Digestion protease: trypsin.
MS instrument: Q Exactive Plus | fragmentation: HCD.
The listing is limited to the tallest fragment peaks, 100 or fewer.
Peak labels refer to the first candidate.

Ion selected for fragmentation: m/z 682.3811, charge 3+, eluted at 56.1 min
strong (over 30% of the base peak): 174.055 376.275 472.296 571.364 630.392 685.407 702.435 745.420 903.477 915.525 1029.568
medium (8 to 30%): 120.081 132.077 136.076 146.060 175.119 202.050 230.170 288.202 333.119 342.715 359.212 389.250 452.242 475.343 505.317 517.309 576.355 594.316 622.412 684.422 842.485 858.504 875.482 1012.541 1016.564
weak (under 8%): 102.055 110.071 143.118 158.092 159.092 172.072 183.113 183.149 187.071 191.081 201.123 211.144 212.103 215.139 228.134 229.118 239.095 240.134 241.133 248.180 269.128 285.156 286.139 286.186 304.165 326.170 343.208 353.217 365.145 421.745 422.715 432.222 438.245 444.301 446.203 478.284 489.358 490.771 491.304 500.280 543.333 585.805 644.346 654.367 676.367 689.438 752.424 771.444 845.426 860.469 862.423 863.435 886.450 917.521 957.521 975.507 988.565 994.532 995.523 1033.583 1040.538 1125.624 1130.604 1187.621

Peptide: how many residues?
Number of residues: 15.

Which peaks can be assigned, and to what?
175.119 y1 +R, 288.202 y2 +L, 389.250 y3 +T, 517.309 y4 +Q, 630.392 y5 +I, 745.420 y6 +D, 858.504 y7 +L, 915.525 y8 +G, 1029.568 y9 +N, 359.212 b1 +[TMT6plex]-E, 472.296 b2 +I, 571.364 b3 +V, 685.407 b4 +N, 903.477 b5 +W[Dioxidation], 1016.564 b6 +L, 1130.604 b7 +N, 1187.621 b8 +G, 158.092 y1-NH3, 500.280 y4-NH3, 1012.541 y9-NH3, 1125.624 y10-NH3, 886.450 b5-NH3, 444.301 a2, 875.482 a5, 988.565 a6, 172.072 internal-NG, 201.123 internal-LD-CO, 215.139 internal-TL, 228.134 internal-LN, 229.118 internal-LD, 285.156 internal-LNG, 286.139 internal-GLD, 333.119 internal-NW[Dioxidation], 446.203 internal-NW[Dioxidation]L, 102.055 Imm-E, 159.092 Imm-W, 230.170 whole tag

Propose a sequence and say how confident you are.
* [TMT6plex]-EIVNW[Dioxidation]LNGLDIQTLR, good

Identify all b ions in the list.
b1, b2, b3, b4, b5, b6, b7 and b8.

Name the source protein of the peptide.
Aminopeptidase (DQK91_10095, A0A6P1ZL25), residues 192 to 206.